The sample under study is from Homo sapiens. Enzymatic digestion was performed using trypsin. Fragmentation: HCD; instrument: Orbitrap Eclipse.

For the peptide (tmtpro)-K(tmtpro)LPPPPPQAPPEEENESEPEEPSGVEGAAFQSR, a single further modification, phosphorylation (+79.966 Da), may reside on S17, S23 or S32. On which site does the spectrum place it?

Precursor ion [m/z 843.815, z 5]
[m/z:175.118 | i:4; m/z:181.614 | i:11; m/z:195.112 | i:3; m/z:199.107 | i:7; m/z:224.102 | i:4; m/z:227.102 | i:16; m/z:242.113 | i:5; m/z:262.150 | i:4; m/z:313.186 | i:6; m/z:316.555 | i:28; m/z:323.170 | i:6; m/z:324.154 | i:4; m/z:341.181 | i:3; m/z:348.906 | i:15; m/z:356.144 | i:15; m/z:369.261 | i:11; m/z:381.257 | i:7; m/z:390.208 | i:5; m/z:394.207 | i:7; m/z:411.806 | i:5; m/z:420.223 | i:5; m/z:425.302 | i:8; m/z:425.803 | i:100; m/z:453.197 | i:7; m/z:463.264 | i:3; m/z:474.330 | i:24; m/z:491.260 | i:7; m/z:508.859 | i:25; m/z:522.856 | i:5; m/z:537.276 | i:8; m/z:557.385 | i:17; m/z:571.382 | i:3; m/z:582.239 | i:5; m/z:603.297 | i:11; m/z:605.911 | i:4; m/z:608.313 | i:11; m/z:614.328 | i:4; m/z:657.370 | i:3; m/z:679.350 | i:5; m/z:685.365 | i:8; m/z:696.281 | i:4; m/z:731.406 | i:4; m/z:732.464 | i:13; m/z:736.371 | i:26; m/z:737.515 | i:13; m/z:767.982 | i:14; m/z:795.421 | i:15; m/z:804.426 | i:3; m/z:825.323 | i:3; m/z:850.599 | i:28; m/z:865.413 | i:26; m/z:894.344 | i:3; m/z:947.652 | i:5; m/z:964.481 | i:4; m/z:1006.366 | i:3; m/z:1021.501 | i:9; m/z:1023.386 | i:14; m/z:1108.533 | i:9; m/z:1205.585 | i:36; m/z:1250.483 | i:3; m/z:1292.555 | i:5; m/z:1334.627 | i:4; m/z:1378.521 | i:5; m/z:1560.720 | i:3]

S17 fits y12++ at 603.297, y11 at 1108.533 and y12 at 1205.585; the alternative, S23, fails to. The ions y7 at 736.371, y8 at 865.413 and y12 at 1205.585 fit S17 and not S32. The peptide is (tmtpro)-K(tmtpro)LPPPPPQAPPEEENES(ph)EPEEPSGVEGAAFQSR; the site is S17.

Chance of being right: 99%
Matched peaks: 175.118 [y1], 195.112 [internal PP], 199.107 [internal PE-CO], 224.102 [internal PSG-H2O], 227.102 [internal PE], 242.113 [internal PSG], 262.150 [y2], 323.170 [internal PPQ], 324.154 [internal PPE], 341.181 [internal PSGV], 356.144 [internal PEE], 369.261 [b1++], 390.208 [y3], 394.207 [internal PPQA], 420.223 [internal PPPQ], 425.803 [b2++], 453.197 [internal PPEE], 474.330 [b3++], 491.260 [internal PPPQA], 522.856 [b4++], 537.276 [y4], 571.382 [b5++], 582.239 [internal PPEEE], 603.297 [y12++], 608.313 [y5], 614.328 [internal PPPPPQ], 679.350 [y6], 696.281 [internal PPEEEN], 732.464 [b8++], 736.371 [y7], 737.515 [b1], 767.982 [b9++], 850.599 [b2], 865.413 [y8], 947.652 [b3], 964.481 [y9], 1021.501 [y10], 1108.533 [y11], 1205.585 [y12], 1334.627 [y13], 1560.720 [y15]